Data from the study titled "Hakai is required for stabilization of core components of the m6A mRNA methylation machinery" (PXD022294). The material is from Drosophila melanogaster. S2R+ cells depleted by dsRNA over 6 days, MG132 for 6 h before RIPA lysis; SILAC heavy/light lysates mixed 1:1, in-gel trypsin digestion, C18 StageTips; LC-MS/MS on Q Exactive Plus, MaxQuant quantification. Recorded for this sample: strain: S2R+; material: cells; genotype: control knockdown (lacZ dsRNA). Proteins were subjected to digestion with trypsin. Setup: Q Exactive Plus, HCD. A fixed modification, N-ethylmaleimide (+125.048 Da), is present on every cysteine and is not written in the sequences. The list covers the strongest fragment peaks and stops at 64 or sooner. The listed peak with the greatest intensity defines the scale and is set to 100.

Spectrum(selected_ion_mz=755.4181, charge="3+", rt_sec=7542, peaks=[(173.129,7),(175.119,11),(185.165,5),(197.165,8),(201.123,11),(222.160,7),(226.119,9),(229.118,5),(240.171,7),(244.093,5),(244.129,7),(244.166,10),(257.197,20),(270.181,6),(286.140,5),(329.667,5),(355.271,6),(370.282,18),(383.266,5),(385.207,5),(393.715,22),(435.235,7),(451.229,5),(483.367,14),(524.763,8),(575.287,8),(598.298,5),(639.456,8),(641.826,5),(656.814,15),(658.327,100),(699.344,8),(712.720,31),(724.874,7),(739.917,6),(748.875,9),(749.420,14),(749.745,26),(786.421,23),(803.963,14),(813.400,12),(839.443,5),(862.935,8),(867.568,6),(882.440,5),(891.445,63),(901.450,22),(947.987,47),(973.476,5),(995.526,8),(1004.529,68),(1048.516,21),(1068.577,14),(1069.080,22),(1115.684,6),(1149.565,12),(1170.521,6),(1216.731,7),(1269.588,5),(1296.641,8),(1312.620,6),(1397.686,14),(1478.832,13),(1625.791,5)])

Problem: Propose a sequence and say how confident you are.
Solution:
1) KKLIGVEVTFTFDKPANSNR - 99%

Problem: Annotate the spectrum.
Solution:
173.129  VT-CO internal
175.119  y_1
201.123  VT internal
229.118  VE internal
240.171  b_2-NH3
244.129  DK internal
257.197  b_2
270.181  IGV internal
286.140  GVE internal
329.667  y_6^2
355.271  KLI internal
370.282  b_3
383.266  LIGV internal
385.207  GVEV internal
393.715  y_7^2
451.229  y_8^2
483.367  b_4
524.763  y_9^2
575.287  y_10^2
639.456  b_6
658.327  y_6
699.344  y_12^2
712.720  y_19^3
739.917  b_13^2
748.875  y_13^2
749.420  prec-H2O^3
749.745  prec-NH3^3
786.421  y_7
803.963  b_14^2
813.400  y_14^2
862.935  y_15^2
867.568  b_8
882.440  y_16-H2O^2
891.445  y_16^2
901.450  y_8
947.987  y_17^2
995.526  y_18-H2O^2
1004.529  y_18^2
1048.516  y_9
1068.577  y_19^2
1069.080  y_19^2 iso1
1115.684  b_10
1149.565  y_10
1216.731  b_11
1296.641  y_11
1397.686  y_12
1478.832  b_13
1625.791  y_14